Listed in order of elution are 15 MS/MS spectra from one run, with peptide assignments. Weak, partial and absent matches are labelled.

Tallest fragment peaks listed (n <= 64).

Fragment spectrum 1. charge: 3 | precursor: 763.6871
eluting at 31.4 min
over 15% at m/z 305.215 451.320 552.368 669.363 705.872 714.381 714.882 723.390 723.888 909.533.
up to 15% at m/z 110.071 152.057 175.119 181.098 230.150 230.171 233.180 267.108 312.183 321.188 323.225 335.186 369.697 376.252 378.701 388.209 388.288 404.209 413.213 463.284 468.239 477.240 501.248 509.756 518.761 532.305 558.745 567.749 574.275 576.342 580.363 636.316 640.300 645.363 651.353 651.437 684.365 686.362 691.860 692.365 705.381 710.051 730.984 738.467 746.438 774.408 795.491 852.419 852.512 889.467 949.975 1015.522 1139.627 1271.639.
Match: [+304.2071]-ASS[+79.9663]HSS[+79.9663]QTQGGGSVTK[+304.2071] at M+2, tentative or [+304.2071]-ASS[+79.9663]HSSQT[+79.9663]QGGGSVTK[+304.2071] at M+2, speculative or [+304.2071]-ASS[+79.9663]HS[+79.9663]SQTQGGGSVTK[+304.2071] at M+2, speculative or [+304.2071]-ASSHSS[+79.9663]Q[+0.9840]T[+79.9663]QGGGSVTK[+304.2071] at M+1, speculative
Fragment assignments for the leading candidate: 110.071 H immonium, 305.215 cleaved tag, 335.186 b4-98^2, 376.252 b1, 378.701 b5-98^2, 451.320 y1, 463.284 b2, 532.305 b3-98, 552.368 y2, 651.437 y3, 669.363 b4-98, 738.467 y4, 795.491 y5, 852.512 y6, 909.533 y7

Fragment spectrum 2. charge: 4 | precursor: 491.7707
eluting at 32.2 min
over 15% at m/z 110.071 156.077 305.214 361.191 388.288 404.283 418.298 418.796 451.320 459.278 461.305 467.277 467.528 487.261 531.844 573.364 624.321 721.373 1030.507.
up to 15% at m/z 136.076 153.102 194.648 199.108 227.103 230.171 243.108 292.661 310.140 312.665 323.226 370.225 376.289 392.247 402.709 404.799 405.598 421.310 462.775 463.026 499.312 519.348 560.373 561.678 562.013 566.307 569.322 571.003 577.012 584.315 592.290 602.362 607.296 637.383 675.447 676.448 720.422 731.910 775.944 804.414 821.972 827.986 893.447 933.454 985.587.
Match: [+304.2071]-VK[+304.2071]PET[+79.9663]PPRQSH, firm
Calculated mass: 1963.0538 Da | Cleavages seen: 7 of 10 | Termini: one end was not made by the enzyme
Fragment assignments: 110.071 H immonium, 156.077 y1, 199.108 int. PE-28, 227.103 int. PE, 243.108 y2, 305.214 cleaved tag, 312.665 y5^2, 361.191 y6^2, 376.289 a1, 402.709 y7-98^2, 404.283 b1, 418.796 b2^2, 467.277 parent-98^4, 467.528 parent-98^4 isotope, 531.844 b4^2, 566.307 int. PPRQS, 573.364 b5-98^2, 607.296 y5-17, 624.321 y5, 721.373 y6, 731.910 y10-98^2, 804.414 y7-98, 933.454 y8-98, 1030.507 y9-98

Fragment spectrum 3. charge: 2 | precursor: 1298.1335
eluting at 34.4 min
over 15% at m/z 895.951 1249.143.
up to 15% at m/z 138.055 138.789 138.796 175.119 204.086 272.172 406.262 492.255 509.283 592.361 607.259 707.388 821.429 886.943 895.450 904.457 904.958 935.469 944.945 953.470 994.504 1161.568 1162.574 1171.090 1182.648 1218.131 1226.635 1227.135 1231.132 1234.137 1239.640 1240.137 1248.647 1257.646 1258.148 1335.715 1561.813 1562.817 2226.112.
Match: [+304.2071]-TSVDTGQVSRPENPSQPAS[+79.9663]PR at M+1, firm
Calculated mass: 2593.2458 Da | Cleavages seen: 8 of 20
Fragment assignments: 175.119 y1, 272.172 y2, 406.262 b1, 509.283 y5-98, 592.361 b3, 607.259 y5, 707.388 b4, 821.429 y8-98, 895.450 y17-98^2, 895.951 y17-98^2 isotope, 935.469 y9-98, 994.504 b16^2, 1161.568 y11-98, 1162.574 y11-98 isotope, 1248.647 parent-98^2, 1249.143 parent-98^2 isotope, 1335.715 b10, 1561.813 b12, 1562.817 b12 isotope

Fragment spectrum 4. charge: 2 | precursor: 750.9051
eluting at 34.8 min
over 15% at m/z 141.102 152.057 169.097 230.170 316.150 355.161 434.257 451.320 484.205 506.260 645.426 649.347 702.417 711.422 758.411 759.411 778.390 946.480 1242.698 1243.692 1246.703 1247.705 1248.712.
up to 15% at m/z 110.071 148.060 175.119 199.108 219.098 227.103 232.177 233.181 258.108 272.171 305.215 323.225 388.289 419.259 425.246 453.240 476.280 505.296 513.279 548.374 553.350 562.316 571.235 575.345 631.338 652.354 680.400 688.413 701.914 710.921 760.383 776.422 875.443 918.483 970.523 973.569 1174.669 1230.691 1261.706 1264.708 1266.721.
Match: [+304.2071]-NGVGGS[+79.9663]PPK[+304.2071], fair
Fragment assignments: 305.215 cleaved tag, 419.259 b1, 451.320 y1, 476.280 b2, 513.279 y7^2, 548.374 y2, 575.345 b3, 645.426 y3, 701.914 parent-98^2, 758.411 b6-98

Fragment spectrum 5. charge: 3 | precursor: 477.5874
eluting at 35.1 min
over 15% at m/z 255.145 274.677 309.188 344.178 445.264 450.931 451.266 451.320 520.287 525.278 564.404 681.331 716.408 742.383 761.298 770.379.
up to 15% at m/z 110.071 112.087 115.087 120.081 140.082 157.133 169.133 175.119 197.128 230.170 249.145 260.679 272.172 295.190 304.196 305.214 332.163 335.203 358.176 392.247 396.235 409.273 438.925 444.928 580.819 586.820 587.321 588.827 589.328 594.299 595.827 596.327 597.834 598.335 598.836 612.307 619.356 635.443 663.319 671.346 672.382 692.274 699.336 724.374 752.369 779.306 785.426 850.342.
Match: [+304.2071]-SRS[+79.9663]PVFTPR, firm
Calculated mass: 1429.7404 Da | Cleavages seen: 7 of 8 | Termini: one end was not made by the enzyme
Fragment assignments: 112.087 R-17 immonium, 120.081 F immonium, 175.119 y1, 255.145 y2-17, 272.172 y2, 274.677 b2^2, 305.214 cleaved tag, 309.188 b3-98^2, 358.176 b3^2, 392.247 b1, 444.928 parent-98^3, 520.287 y4, 619.356 y5, 716.408 y6, 785.426 y7-98

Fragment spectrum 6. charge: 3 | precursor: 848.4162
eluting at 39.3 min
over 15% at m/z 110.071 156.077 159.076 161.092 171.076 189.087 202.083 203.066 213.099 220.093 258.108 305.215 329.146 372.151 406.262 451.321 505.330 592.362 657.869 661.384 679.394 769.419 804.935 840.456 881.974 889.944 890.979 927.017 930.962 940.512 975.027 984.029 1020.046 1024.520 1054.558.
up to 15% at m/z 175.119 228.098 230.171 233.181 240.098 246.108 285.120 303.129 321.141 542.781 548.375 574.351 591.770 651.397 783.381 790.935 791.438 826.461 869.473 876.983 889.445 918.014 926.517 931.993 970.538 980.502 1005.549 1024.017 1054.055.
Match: [+304.2071]-TVSSPPTSPRPGS[+79.9663]AATVSASTSN, fair or [+304.2071]-TVSSPPTS[+79.9663]PRPGSAATVSASTSN, speculative or [+304.2071]-TVSSPPT[+79.9663]SPRPGSAATVSASTSN, speculative
Too few site-determining ions to place the modification firmly.
Fragment assignments for the leading candidate: 159.076 int. SA, 161.092 int. TS-28, 171.076 int. TS-18, 189.087 int. TS, 202.083 y2-18, 203.066 y2-17, 220.093 y2, 228.098 int. SAS-18, 246.108 int. SAS, 303.129 y3-18, 305.215 cleaved tag, 321.141 y3, 406.262 b1, 505.330 b2, 574.351 b3-18, 592.362 b3, 651.397 a4, 657.869 b10^2, 661.384 b4-18, 679.394 b4, 769.419 b13-98^2, 804.935 b14-98^2, 840.456 b15-98^2, 889.445 b15^2, 889.944 b15^2 isotope, 890.979 b16-98^2, 930.962 b16-18^2, 940.512 b17-98^2, 980.502 b17-18^2, 984.029 b18-98^2, 1024.017 b18-18^2, 1024.520 b18-18^2 isotope

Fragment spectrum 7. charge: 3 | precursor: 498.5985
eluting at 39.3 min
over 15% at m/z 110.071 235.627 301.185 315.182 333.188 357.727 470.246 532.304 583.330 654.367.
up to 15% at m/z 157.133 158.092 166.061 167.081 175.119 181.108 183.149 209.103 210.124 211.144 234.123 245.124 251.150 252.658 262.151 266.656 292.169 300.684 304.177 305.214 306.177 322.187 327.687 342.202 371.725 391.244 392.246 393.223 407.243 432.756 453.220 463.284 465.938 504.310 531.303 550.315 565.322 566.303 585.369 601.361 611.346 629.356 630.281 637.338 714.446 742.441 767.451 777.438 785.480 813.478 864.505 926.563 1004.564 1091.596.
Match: [+304.2071]-SAS[+79.9663]PLALHASR, firm
Calculated mass: 1492.7724 Da | Cleavages seen: 10 of 10 | Termini: one end was not made by the enzyme
Fragment assignments: 110.071 H immonium, 158.092 y1-17, 175.119 y1, 181.108 int. HA-28, 183.149 int. PL-28, 209.103 int. HA, 211.144 int. PL, 235.627 y4^2, 245.124 y2-17, 251.150 int. LH, 262.151 y2, 292.169 y5^2, 305.214 cleaved tag, 322.187 int. ALH, 327.687 y6^2, 333.188 y3, 392.246 b1, 393.223 int. ALHA, 432.756 y8^2, 453.220 y4-17, 463.284 b2, 465.938 parent-98^3, 470.246 y4, 532.304 b3-98, 565.322 y5-18, 566.303 y5-17, 583.330 y5, 611.346 b10-98^2, 629.356 b4-98, 630.281 b3, 637.338 y6-17, 654.367 y6, 742.441 b5-98, 767.451 y7, 813.478 b6-98, 864.505 y8, 926.563 b7-98, 1004.564 y10-98

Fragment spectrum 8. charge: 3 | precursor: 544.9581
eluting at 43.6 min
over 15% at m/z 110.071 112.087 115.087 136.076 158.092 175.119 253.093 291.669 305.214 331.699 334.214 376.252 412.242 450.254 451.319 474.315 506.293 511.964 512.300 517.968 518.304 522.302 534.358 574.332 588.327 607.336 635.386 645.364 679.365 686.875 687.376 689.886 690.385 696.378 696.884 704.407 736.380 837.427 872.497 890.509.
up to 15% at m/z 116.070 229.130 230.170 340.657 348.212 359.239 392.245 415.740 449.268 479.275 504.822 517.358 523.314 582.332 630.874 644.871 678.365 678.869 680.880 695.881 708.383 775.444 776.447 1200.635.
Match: [+304.2071]-GSGRPAS[+79.9663]LYLAR at M+1, firm
Calculated mass: 1630.8517 Da | Cleavages seen: 8 of 11
Fragment assignments: 112.087 R-17 immonium, 136.076 Y immonium, 158.092 y1-17, 175.119 y1, 229.130 y2-17, 305.214 cleaved tag, 331.699 b4^2, 359.239 y3, 415.740 b6^2, 449.268 b2, 450.254 b7-98^2, 506.293 b3, 511.964 parent-98^3, 512.300 parent-98^3 isotope, 522.302 y4, 588.327 b9-98^2, 635.386 y5, 644.871 b10-98^2, 645.364 b4-17, 704.407 y6-98, 775.444 y7-98, 776.447 y7-98 isotope, 872.497 y8-98

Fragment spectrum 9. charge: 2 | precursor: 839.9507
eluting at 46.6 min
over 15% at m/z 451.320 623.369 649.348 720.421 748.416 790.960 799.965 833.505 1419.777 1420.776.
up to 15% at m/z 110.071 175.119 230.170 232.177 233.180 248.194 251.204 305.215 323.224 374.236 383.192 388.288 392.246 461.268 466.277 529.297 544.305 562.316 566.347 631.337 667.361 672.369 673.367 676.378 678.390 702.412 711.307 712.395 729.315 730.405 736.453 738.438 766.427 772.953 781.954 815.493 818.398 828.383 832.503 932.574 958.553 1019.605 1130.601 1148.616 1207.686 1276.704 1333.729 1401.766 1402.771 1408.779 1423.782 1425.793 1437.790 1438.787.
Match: [+304.2071]-S[+79.9663]STSVPLGDK[+304.2071], tentative or [+304.2071]-SS[+79.9663]TSVPLGDK[+304.2071], speculative or [+304.2071]-SST[+79.9663]SVPLGDK[+304.2071], speculative
Too few site-determining ions to place the modification firmly.
Fragment assignments for the leading candidate: 305.215 cleaved tag, 383.192 int. PLGD, 451.320 y1, 461.268 b2-98, 562.316 b3-98, 566.347 y2, 623.369 y3, 649.348 b4-98, 729.315 b4-18, 736.453 y4, 748.416 b5-98, 790.960 parent-98^2, 815.493 y5-18, 828.383 b5-18, 833.505 y5, 932.574 y6, 958.553 b7-98, 1019.605 y7, 1130.601 b9-98, 1207.686 y9

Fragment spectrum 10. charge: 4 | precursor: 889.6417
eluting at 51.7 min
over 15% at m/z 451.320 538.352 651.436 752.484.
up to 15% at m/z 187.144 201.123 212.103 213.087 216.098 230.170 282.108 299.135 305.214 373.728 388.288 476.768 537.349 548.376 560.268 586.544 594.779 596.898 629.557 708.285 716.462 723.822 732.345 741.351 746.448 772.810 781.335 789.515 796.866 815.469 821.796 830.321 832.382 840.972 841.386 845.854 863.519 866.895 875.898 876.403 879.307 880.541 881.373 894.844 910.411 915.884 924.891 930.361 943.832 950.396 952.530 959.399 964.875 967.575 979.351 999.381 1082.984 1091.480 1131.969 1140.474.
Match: [+304.2071]-GLRDS[+79.9663]HS[+79.9663]S[+79.9663]EEDEASSQTDLSQTISK[+304.2071], good
Calculated mass: 3554.5349 Da | Cleavages seen: 11 of 24
Fragment assignments: 201.123 int. LS, 216.098 int. SQ, 305.214 cleaved tag, 373.728 b4^2, 451.320 y1, 476.768 b6-98^2, 538.352 y2, 560.268 b7-98^2, 586.544 b11^3, 629.557 b12^3, 651.436 y3, 708.285 b9-98^2, 746.448 b4, 752.484 y4, 772.810 b10-98^2, 815.469 b5-98, 821.796 b10^2, 830.321 b11-98^2, 863.519 y5-17, 879.307 b11^2, 880.541 y5, 894.844 b12-98^2, 930.361 b13-98^2, 943.832 b12^2, 952.530 b6-98, 967.575 y6, 979.351 b13^2

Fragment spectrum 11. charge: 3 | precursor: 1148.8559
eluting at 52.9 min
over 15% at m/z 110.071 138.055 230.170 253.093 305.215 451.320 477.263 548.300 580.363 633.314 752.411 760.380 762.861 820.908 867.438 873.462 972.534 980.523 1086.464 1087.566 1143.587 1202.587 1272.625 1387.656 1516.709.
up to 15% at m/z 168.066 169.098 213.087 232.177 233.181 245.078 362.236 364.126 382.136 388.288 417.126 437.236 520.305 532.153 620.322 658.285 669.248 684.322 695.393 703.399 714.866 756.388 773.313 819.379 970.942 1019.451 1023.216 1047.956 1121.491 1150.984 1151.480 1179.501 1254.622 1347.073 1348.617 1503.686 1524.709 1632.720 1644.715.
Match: [+304.2071]-GDAPDLVDDGEDESAEHDEYIDGDEK[+304.2071] at M+1, firm
Calculated mass: 3442.5305 Da | Cleavages seen: 20 of 25
Fragment assignments: 110.071 H immonium, 169.098 int. AP, 213.087 int. PD, 245.078 int. ED, 253.093 int. HD, 305.215 cleaved tag, 362.236 b1, 364.126 int. EHD-18, 382.136 int. EHD, 417.126 int. DDGE, 451.320 y1, 477.263 b2, 520.305 a3, 548.300 b3, 580.363 y2, 695.393 y3, 752.411 y4, 760.380 b5, 762.861 y10^2, 867.438 y5, 873.462 b6, 970.942 y14^2, 972.534 b7, 980.523 y6, 1019.451 y15-18^2, 1086.464 b18^2, 1087.566 b8, 1121.491 y17^2, 1143.587 y7, 1150.984 b19^2, 1151.480 b19^2 isotope, 1202.587 b9, 1254.622 y8-18, 1272.625 y8, 1387.656 y9, 1503.686 b12, 1524.709 y10, 1632.720 b13

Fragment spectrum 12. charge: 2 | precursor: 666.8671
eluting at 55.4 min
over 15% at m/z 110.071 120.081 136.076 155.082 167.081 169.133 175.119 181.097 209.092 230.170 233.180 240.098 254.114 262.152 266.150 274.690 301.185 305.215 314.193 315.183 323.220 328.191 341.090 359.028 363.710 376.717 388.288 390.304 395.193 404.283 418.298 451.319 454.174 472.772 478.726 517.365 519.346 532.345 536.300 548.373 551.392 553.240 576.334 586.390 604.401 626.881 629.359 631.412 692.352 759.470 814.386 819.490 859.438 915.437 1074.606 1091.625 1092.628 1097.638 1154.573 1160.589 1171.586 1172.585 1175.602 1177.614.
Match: [+304.2071]-ITPY[+79.9663]LVSR, firm
Calculated mass: 1331.7175 Da | Cleavages seen: 4 of 7 | Termini: one end was not made by the enzyme
Fragment assignments: 136.076 Y immonium, 175.119 y1, 262.152 y2, 305.215 cleaved tag, 390.304 a1, 418.298 b1, 519.346 b2, 814.386 y6, 915.437 y7

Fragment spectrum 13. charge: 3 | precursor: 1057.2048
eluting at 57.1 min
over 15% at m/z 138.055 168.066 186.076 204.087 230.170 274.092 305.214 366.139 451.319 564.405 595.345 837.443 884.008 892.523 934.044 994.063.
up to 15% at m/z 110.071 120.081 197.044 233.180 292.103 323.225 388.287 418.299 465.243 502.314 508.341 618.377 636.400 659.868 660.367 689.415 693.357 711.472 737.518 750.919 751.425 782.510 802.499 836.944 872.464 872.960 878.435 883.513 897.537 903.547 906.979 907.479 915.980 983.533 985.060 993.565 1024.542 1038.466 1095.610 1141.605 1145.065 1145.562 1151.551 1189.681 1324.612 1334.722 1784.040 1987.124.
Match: [+304.2071]-K[+304.2071]HEADELS[+79.9663]GDASVEDDAFIK[+304.2071] at M+1, firm
Calculated mass: 3167.5845 Da | Cleavages seen: 10 of 19
Fragment assignments: 110.071 H immonium, 120.081 F immonium, 305.214 cleaved tag, 451.319 y1, 502.314 b3^2, 564.405 y2, 595.345 b5^2, 659.868 b6^2, 660.367 b6^2 isotope, 711.472 y3, 737.518 b1, 750.919 b8-98^2, 751.425 b8-98^2 isotope, 782.510 y4, 836.944 b10-98^2, 837.443 b10-98^2 isotope, 872.464 b11-98^2, 872.960 b11-98^2 isotope, 897.537 y5, 915.980 b12-98^2, 1141.605 y7, 1145.065 b16-98^2, 1145.562 b16-98^2 isotope, 1189.681 b5

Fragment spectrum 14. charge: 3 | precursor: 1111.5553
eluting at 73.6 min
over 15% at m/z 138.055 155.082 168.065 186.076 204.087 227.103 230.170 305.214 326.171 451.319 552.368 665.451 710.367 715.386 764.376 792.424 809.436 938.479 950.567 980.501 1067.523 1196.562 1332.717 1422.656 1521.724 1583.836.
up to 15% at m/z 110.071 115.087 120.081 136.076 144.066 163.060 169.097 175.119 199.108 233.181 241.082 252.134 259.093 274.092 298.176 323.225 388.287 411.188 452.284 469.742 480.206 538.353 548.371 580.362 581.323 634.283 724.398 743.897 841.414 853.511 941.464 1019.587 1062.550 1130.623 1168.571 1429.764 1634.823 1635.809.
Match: [+304.2071]-FEEVEEEPEVIP[+15.9949]GPPS[+79.9663]ESPGMLTK[+304.2071] at M+1, good
Calculated mass: 3330.6116 Da | Cleavages seen: 16 of 23
Fragment assignments: 120.081 F immonium, 155.082 int. GP, 199.108 int. EP-28, 227.103 int. EP, 241.082 int. EE-18, 252.134 int. GPP, 259.093 int. EE, 305.214 cleaved tag, 326.171 int. PEV, 451.319 y1, 452.284 b1, 552.368 y2, 581.323 b2, 665.451 y3, 710.367 b3, 715.386 y11-98^2, 743.897 y12-98^2, 764.376 y11^2, 809.436 b4, 853.511 y5, 938.479 b5, 950.567 y6, 1019.587 y7-18, 1067.523 b6, 1168.571 a7, 1196.562 b7, 1332.717 y10-98, 1422.656 b9, 1429.764 y11-98, 1521.724 b10, 1634.823 b11

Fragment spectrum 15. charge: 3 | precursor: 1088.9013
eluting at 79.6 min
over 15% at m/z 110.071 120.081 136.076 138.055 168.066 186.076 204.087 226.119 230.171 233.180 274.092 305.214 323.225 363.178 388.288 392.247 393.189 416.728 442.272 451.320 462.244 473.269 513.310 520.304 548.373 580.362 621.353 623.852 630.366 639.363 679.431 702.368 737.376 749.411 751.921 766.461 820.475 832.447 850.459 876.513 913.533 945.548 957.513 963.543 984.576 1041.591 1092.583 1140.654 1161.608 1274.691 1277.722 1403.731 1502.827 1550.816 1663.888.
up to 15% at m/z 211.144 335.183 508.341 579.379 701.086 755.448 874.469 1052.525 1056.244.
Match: [+304.2071]-SQTQTLES[+79.9663]LEFIPQHVGAFSVEK[+304.2071] at M+1, firm
Calculated mass: 3262.6772 Da | Cleavages seen: 17 of 22
Fragment assignments: 110.071 H immonium, 120.081 F immonium, 211.144 int. IP, 226.119 int. PQ, 305.214 cleaved tag, 363.178 int. PQH, 392.247 b1, 451.320 y1, 462.244 int. PQHV, 520.304 b2, 580.362 y2, 621.353 b3, 639.363 y9^2, 679.431 y3, 749.411 b4, 751.921 y11^2, 766.461 y4, 832.447 b5-18, 850.459 b5, 913.533 y5, 963.543 b6, 984.576 y6, 1041.591 y7, 1092.583 b7, 1140.654 y8, 1161.608 b8-98, 1274.691 b9-98, 1277.722 y9, 1403.731 b10-98, 1502.827 y11, 1550.816 b11-98, 1663.888 b12-98

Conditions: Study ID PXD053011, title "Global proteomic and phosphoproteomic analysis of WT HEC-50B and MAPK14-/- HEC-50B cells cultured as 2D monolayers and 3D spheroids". organism=Homo sapiens. CSK lysis, reduction/alkylation, LysC/trypsin digestion, TMTpro 16plex labelling, pooling, high pH reversed-phase fractionation, Fe-NTA phosphopeptide enrichment; nanoLC on Aurora C18, 100 min gradient, Orbitrap Exploris 480 turboTMTpro, HCD. The sample: strain: HEC-50B; material: cells; time: 12 days culture; extract: phosphopeptides (Fe-NTA enrichment); mixed conditions: wild type and MAPK14 knockout, 2D monolayer and 3D spheroid; fraction: 1. The digesting enzyme was trypsin. Acquisition details: instrument Orbitrap Exploris 480, fragmentation HCD.